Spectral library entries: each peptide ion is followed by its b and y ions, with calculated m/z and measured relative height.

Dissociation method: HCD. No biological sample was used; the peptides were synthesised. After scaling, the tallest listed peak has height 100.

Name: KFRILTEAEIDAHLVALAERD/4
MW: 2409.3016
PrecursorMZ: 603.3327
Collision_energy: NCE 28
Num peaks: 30
134.045 4 y1
290.146 1 y2
380.247 1 b6^2
419.188 1 y3
444.769 1 b7^2
463.258 1 b12^3
480.287 2 b8^2
490.226 2 y4
508.267 1 y14^3
508.944 7 b13^3
512.283 1 y9^2
544.809 2 b9^2
546.638 5 b14^3
547.801 4 y10^2
579.661 3 b15^3
584.964 2 y16^3
601.351 1 b10^2
603.340 100 b16^3
605.315 1 y11^2
658.864 5 b11^2
661.857 1 y12^2
674.347 5 y6
726.378 1 y13^2
761.409 2 y20^3
761.897 2 y14^2
762.912 2 b13^2
773.415 5 y7
826.418 1 y15^2
886.499 2 y8
959.567 2 b8

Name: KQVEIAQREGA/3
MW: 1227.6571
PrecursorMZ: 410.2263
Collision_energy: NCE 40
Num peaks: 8
147.076 11 y2
257.161 18 b2
356.229 30 b3
432.220 35 y4
485.272 51 b4
560.279 100 y5
598.356 12 b5
631.316 84 y6

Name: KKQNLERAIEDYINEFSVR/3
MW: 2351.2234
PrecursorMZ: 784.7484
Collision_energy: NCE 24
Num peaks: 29
129.102 50 b2^2
175.119 22 y1
257.197 27 b2
361.219 6 y3
385.256 7 b3
449.267 6 b7^2
508.288 21 y4
541.327 33 b9^2
605.849 37 b10^2
637.330 8 y5
663.362 76 b11^2
744.894 54 b12^2
751.373 58 y6
801.436 58 b13^2
806.410 18 y13^2
858.457 10 b14^2
864.457 28 y7
870.931 11 y14^2
922.979 19 b15^2
927.473 12 y15^2
984.495 33 y16^2
996.513 7 b16^2
1027.521 31 y8
1040.029 17 b17^2
1048.524 100 y17^2
1089.563 8 b18^2
1112.572 43 y18^2
1142.548 12 y9
1271.590 9 y10

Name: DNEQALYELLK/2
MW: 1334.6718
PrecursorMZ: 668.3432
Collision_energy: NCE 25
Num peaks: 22
147.113 29 y1
230.077 60 b2
260.197 33 y2
359.120 44 b3
373.281 26 y3
389.739 1 y6^2
487.178 16 b4
489.287 4 y8^2
502.324 33 y4
553.808 7 y9^2
558.215 29 b5
610.830 3 y10^2
665.387 86 y5
671.299 12 b6
778.471 70 y6
834.363 4 b7
849.508 100 y7
963.405 5 b8
977.567 52 y8
1076.490 5 b9
1106.609 25 y9
1189.573 2 b10

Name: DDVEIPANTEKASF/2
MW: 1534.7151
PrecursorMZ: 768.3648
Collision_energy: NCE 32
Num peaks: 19
166.086 8 y1
231.061 25 b2
253.118 9 y2
324.155 1 y3
330.130 87 b3
452.250 19 y4
459.172 100 b4
482.740 15 y9^2
539.282 3 y10^2
572.256 7 b5
581.293 6 y5
669.309 1 b6
682.341 5 y6
796.384 7 y7
867.421 4 y8
964.473 88 y9
1077.557 8 y10
1206.600 3 y11
1283.611 1 b12

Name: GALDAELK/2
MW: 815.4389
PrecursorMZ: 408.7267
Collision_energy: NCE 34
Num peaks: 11
129.066 33 b2
147.113 32 y1
242.150 3 b3
260.197 72 y2
344.697 2 y6^2
357.177 1 b4
389.239 10 y3
460.277 50 y4
575.304 100 y5
688.388 38 y6
759.425 1 y7

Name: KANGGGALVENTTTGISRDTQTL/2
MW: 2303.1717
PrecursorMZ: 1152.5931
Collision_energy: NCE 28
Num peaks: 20
314.182 13 b3
556.284 48 b7
669.368 55 b8
733.384 12 y6
768.436 73 b9
820.416 43 y7
864.455 13 b18^2
897.479 45 b10
921.969 100 b19^2
933.500 18 y8
972.493 22 b20^2
990.521 28 y9
1036.522 77 b21^2
1087.046 43 b22^2
1088.546 39 y22^2
1091.569 36 y10
1192.617 26 y11
1293.664 19 y12
1407.707 20 y13
1536.750 28 y14

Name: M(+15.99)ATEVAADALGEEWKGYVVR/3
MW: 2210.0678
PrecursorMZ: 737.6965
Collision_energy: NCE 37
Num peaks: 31
175.119 29 y1
219.080 81 b2
274.187 11 y2
320.127 14 b3
361.221 3 y6^2
373.256 10 y3
449.170 10 b4
518.782 2 y8^2
536.319 9 y4
548.238 3 b5
583.304 5 y9^2
593.341 79 y5
611.814 23 y10^2
619.276 2 b6
668.356 15 y11^2
703.875 16 y12^2
721.436 43 y6
761.388 13 y13^2
796.907 12 y14^2
832.426 19 y15^2
881.960 5 y16^2
907.515 41 y7
946.481 2 y17^2
1036.557 32 y8
1165.600 18 y9
1222.621 100 y10
1335.706 33 y11
1406.743 15 y12
1521.770 13 y13
1592.807 11 y14
1663.844 6 y15

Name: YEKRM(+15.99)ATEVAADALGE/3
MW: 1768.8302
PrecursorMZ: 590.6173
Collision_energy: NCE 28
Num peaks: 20
148.060 53 y1
205.082 100 y2
293.113 3 b2
318.166 7 y3
504.230 1 y5
513.240 2 b8^2
562.774 5 b9^2
598.292 11 b10^2
633.811 8 b11^2
691.324 41 b12^2
724.345 2 b5
726.843 48 b13^2
739.369 1 y14^2
783.385 10 b14^2
795.382 2 b6
803.891 1 y15^2
811.896 5 b15^2
1025.472 2 b8
1124.541 2 b9
1195.578 1 b10

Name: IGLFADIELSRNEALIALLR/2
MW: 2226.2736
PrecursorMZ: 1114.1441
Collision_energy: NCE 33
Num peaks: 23
171.113 2 b2
175.119 30 y1
284.197 11 b3
288.203 3 y2
401.287 6 y3
472.324 7 y4
585.408 2 y5
617.329 9 b6
684.920 21 y12^2
698.492 3 y6
749.441 2 y13^2
765.402 14 b14^2
769.529 14 y7
805.983 100 y14^2
821.944 3 b15^2
859.456 2 b8
863.497 2 y15^2
899.015 2 y16^2
1012.615 9 y9
1029.091 2 y18^2
1057.602 2 y19^2
1458.759 2 b13
1529.796 2 b14

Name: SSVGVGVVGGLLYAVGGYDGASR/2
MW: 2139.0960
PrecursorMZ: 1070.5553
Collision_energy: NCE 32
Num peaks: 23
175.071 5 b2
175.119 6 y1
262.151 7 y2
274.140 4 b3
331.161 32 b4
390.210 98 y4
430.230 13 b5
487.251 21 b6
505.237 13 y5
586.320 20 b7
668.300 6 y6
725.321 16 y7
782.343 68 y8
881.411 28 y9
952.448 52 y10
1115.512 64 y11
1228.596 50 y12
1341.680 12 y13
1398.701 29 y14
1455.723 100 y15
1554.791 66 y16
1653.859 6 y17
1710.881 33 y18

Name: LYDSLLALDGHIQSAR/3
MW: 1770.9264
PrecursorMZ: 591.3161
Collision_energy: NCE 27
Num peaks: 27
175.119 3 y1
246.156 1 y2
277.155 17 b2
333.188 5 y3
356.198 2 y6^2
384.709 4 y7^2
392.182 9 b3
442.223 7 y8^2
479.214 5 b4
498.765 15 y9^2
534.283 36 y10^2
574.331 7 y5
590.825 53 y11^2
592.298 4 b5
647.367 13 y12^2
690.883 26 y13^2
705.382 1 b6
711.390 4 y6
720.380 1 b13^2
748.397 100 y14^2
768.411 13 y7
776.419 2 b7
829.928 29 y15^2
883.438 19 y8
996.522 15 y9
1067.559 16 y10
1180.643 4 y11

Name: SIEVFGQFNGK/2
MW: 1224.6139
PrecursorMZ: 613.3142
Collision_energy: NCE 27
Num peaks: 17
147.113 1 y1
201.123 65 b2
204.134 6 y2
318.177 10 y3
330.166 67 b3
399.201 13 y7^2
429.234 19 b4
448.735 1 y8^2
465.246 18 y4
513.256 1 y9^2
593.304 6 y5
650.326 62 y6
761.383 1 b7
797.394 100 y7
896.462 50 y8
908.451 1 b8
1025.505 71 y9

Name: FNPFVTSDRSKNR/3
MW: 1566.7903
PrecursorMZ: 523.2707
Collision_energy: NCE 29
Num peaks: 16
175.119 1 y1
262.119 16 b2
289.162 1 y2
330.699 2 y5^2
359.171 1 b3
388.212 1 y6^2
417.257 1 y3
431.728 2 y7^2
482.252 10 y8^2
504.289 1 y4
506.240 1 b4
531.786 16 y9^2
605.320 14 y10^2
653.847 100 y11^2
660.390 1 y5
710.868 3 y12^2